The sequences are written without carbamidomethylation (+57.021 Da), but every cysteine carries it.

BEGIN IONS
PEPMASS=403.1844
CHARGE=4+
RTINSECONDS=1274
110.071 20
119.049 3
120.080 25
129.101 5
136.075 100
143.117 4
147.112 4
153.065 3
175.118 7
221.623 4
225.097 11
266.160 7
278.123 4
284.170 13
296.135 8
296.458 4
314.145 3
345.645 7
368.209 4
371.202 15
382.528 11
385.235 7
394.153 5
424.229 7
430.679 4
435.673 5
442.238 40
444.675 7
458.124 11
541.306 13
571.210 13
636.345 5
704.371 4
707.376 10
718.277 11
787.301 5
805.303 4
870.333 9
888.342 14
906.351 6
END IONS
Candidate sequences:
  CCHLFSTYVASHK (near certain, 99%)
PTMs: only the fixed ones
Formula: C70H104N20O20S2
Precursor mass error: -5.7 ppm
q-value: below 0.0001
Species: Homo sapiens
Neutral mass: 1608.708 Da
Order not shown by the fragments: C1-H3
Peak assignments: 110.07 = imm. H | 120.08 = imm. F | 129.10 = y1-H2O | 136.08 = imm. Y | 147.11 = y1 | 221.62 = y4²⁺ | 225.10 = internal SH | 266.16 = y2-H2O | 278.12 = internal ASH-H2O | 284.17 = y2 | 296.14 = internal ASH | 371.20 = y3 | 394.15 = b6-H2O²⁺ | 424.23 = y4-H2O | 442.24 = y4 | 444.68 = b7-H2O²⁺ | 458.12 = b3 | 541.31 = y5 | 571.21 = b4 | 704.37 = y6 | 718.28 = b5 | 787.30 = b6-H2O | 805.30 = b6 | 888.34 = b7-H2O | 906.35 = b7

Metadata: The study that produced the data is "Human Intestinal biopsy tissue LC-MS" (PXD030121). The sample comes from Homo sapiens. Biopsy ground in liquid nitrogen, TCA/acetone precipitation, urea solubilisation, reduction/alkylation, trypsin digestion; EASY-nLC 1200 nanoflow LC, Orbitrap Exploris 480, label-free. The sample: material: colon biopsy tissue; clinical group: severe ulcerative colitis; treatment: none (no infliximab history). enzyme=trypsin. Setup: Orbitrap Exploris 480, HCD.